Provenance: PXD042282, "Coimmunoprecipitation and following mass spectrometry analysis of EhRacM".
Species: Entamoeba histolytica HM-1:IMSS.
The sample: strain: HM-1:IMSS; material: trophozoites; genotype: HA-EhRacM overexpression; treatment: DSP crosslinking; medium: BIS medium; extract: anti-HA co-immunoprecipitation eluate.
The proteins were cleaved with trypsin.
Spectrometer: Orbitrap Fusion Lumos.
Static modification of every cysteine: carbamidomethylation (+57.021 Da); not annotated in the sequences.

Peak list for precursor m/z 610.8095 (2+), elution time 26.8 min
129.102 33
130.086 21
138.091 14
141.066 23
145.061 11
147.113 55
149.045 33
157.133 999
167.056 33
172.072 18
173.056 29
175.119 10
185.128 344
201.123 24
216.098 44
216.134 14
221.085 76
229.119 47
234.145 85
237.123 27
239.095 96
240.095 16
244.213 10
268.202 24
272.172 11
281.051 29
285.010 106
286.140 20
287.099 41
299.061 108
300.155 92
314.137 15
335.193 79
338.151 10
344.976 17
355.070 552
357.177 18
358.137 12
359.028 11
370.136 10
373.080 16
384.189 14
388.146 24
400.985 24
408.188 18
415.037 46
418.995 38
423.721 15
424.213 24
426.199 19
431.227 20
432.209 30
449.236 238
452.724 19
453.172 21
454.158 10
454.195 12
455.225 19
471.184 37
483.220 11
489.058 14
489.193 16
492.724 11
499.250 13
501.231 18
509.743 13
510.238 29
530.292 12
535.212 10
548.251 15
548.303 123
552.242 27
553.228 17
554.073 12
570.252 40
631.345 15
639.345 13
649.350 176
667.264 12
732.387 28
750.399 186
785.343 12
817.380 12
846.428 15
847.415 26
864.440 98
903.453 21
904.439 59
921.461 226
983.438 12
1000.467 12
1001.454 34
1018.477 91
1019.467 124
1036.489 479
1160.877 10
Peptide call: ALDGNTTVNTSK (0.99)
Modified residues: none
Precursor mass error: +0.0 ppm
Explained intensity: 69%
Bond coverage: 10 of 11
Order not shown by the fragments: A1-L2
Fragment assignments: y1-H2O+ 129.102, y1-NH3+ 130.086, DG-CO internal 145.061, y1+ 147.113, a2+ 157.133, GN internal 172.072, DG internal 173.056, b2+ 185.128, TV internal 201.123, NT internal 216.098, y2-H2O+ 216.134, LD internal 229.119, y2+ 234.145, LDG internal 286.140, DGN internal 287.099, b3+ 300.155, y3+ 335.193, b4+ 357.177, DGNT internal 388.146, y8-H2O++ 423.721, y8-NH3++ 424.213, y4-H2O+ 431.227, y4-NH3+ 432.209, y4+ 449.236, y9-NH3++ 452.724, b5-NH3+ 454.195, y10-H2O++ 509.743, y10-NH3++ 510.238, y5-H2O+ 530.292, y5+ 548.303, y6-H2O+ 631.345, y6+ 649.350, y7-H2O+ 732.387, y7+ 750.399, y8-H2O+ 846.428, y8-NH3+ 847.415, y8+ 864.440, y9-H2O+ 903.453, y9-NH3+ 904.439, y9+ 921.461, y10-H2O+ 1018.477, y10-NH3+ 1019.467, y10+ 1036.489